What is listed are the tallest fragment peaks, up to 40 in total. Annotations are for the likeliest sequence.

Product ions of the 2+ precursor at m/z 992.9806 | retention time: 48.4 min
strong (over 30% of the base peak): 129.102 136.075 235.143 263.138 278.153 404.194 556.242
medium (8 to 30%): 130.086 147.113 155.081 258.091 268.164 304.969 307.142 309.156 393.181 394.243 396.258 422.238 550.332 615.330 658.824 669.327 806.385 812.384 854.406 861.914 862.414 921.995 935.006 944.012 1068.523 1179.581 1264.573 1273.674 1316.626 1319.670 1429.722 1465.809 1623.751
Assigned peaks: 129.102 (y1-H2O), 130.086 (y1-NH3), 136.075 (immonium Y), 147.113 (y1), 235.143 (a2), 263.138 (b2), 278.153 (y2), 393.181 (y3), 556.242 (y4), 658.824 (b12++), 669.327 (y5), 806.385 (y6), 812.384 (y14++), 854.406 (b15++), 861.914 (y15++), 862.414 (y15++ M+1), 1179.581 (b11), 1264.573 (y10), 1316.626 (b12), 1429.722 (b13), 1623.751 (y14)
Candidates, best first:
1. YVVSGSKDETIHIYDMK (99%)
Modified residues: none
Backbone bonds with an ion: 9 of 16
Precursor neutral mass: 1983.947 Da
Order not fixed by the main ion series: Y1-V2, S4-K7, D8-I11

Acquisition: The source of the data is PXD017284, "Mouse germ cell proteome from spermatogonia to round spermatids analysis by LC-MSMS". The biological source of the sample is Mus musculus. Conditions of this sample: material: male germ cells; fraction: fraction 2. Cleavage enzyme: trypsin. The mass spectrometer used was Q Exactive HF, with HCD as the fragmentation method.